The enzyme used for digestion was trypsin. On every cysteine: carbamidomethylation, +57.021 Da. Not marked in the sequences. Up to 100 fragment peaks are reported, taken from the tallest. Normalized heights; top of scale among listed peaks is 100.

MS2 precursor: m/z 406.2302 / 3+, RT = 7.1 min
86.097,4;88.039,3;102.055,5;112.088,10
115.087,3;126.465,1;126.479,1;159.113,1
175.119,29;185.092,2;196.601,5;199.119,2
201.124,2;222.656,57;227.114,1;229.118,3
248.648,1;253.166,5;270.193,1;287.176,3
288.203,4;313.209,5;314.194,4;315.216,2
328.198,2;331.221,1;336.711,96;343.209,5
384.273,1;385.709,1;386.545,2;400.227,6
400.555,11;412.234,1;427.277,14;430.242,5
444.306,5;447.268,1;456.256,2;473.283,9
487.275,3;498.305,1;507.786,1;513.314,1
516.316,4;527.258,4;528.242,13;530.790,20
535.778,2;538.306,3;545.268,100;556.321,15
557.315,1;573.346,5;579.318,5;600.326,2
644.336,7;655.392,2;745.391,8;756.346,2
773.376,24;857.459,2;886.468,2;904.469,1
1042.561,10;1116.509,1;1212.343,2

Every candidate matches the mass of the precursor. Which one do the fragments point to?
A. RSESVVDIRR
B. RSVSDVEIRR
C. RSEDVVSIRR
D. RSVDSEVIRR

Option B.

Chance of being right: 0.99
Peak annotations:
86.097  imm. L/I
88.039  imm. D
102.055  imm. E
112.088  imm. R-NH3
175.119  y1
201.124  int VE-CO
222.656  y3^2
227.114  b2-NH3
229.118  int VE
270.193  int IR
287.176  y4^2
313.209  y2-H2O
314.194  y2-NH3
315.216  a3
328.198  y5-NH3^2
331.221  y2
336.711  y5^2
343.209  b3
385.709  y6-NH3^2
400.227  precursor-H2O^3
400.555  precursor-NH3^3
412.234  b4-H2O
427.277  y3-NH3
430.242  b4
444.306  y3
487.275  y8^2
498.305  int VEIR
527.258  b5-H2O
528.242  b5-NH3
530.790  y9^2
545.268  b5
556.321  y4-NH3
573.346  y4
644.336  b6
655.392  y5-NH3
756.346  b7-NH3
773.376  b7
886.468  b8
1042.561  b9